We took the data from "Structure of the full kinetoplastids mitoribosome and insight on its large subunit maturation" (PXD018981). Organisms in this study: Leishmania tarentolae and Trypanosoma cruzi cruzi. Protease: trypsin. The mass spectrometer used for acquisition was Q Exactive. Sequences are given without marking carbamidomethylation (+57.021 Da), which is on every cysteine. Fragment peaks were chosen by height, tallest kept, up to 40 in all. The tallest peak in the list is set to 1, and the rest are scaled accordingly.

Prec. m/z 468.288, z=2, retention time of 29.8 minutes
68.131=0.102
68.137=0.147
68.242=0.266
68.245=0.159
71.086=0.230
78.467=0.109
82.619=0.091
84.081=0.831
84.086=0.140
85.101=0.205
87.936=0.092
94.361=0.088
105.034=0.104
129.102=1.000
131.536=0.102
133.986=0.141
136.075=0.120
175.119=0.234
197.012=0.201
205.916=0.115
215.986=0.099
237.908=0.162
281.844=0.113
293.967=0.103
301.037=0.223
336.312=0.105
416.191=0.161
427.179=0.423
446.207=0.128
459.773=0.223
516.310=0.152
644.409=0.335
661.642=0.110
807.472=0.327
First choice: KYKEVLR (98%)
Intensity explained: 31%
Bonds covered: 4 of 6
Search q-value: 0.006
Neutral mass: 934.561 Da
Fragment ions: 84.081 [Imm-K-NH3], 644.409 [y5+], 807.472 [y6+], 175.119 [y1+], 459.773 [prec-NH3++], 516.310 [y4+], 136.075 [Imm-Y]